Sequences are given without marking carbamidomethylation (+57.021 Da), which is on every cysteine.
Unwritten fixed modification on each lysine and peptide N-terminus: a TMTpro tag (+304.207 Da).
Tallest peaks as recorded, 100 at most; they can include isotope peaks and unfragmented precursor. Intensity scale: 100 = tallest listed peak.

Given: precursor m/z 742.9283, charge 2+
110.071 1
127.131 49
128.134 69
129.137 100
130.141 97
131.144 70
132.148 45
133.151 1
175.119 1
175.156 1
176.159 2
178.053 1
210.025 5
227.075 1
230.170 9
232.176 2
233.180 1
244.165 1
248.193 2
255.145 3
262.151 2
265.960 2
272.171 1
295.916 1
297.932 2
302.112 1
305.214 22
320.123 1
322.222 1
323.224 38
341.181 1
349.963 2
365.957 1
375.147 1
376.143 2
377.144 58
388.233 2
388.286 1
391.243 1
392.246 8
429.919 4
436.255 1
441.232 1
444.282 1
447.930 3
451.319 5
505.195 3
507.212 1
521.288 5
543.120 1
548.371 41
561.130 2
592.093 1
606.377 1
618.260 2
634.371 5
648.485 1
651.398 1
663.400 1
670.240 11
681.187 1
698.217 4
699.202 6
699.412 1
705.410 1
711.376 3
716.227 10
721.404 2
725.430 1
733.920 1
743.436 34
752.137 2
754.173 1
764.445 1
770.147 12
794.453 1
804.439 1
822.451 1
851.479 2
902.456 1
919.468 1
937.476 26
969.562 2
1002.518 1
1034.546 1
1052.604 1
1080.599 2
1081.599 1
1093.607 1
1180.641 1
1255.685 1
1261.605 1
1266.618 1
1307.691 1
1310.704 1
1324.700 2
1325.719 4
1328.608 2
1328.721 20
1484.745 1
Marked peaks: 129.14 [reporter] | 130.14 [reporter] | 131.14 [reporter] | 128.13 [reporter] | 127.13 [reporter] | 132.15 [reporter] | 548.37 [y(2)] | 937.48 [b(6)] | 305.21 [tag ion] | 392.25 [b(1)] | 634.37 [b(3)] | 521.29 [b(2)] | 451.32 [y(1)] | 851.48 [y(5)] | 721.40 [b(4)] | 919.47 [b(6)-H2O] | 822.45 [b(5)] | 663.40 [y(3)] | 606.38 [a(3)] | 733.92 [prec-H2O(2+)] | 764.45 [y(4)] | 1093.61 [y(7)] | 794.45 [a(5)] | 804.44 [b(5)-H2O] | 133.15 [reporter]
Putative IDs:
* SELSTDPK (confidence 99%)
Mods: only the fixed ones; Elemental formula: C52[13C]14H111N11[15N]4O22; Calculated mass: 1483.8379 Da; Precursor mass error: +2.8 ppm; Cleavages seen: 7 of 7; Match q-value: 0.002; Source protein: Serine/arginine repetitive matrix 2 (Srrm2, A0A8I6A2Y2); Organism: Rattus norvegicus

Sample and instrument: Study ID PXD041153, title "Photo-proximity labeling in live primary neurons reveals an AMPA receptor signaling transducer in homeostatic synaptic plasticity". Source organism: Rattus norvegicus. Sample details: material: primary neurons. The proteins underwent trypsin digestion. Note that the instrument was Orbitrap Exploris 480. Fragments with a clear isotope pattern were recalculated as singly charged ions.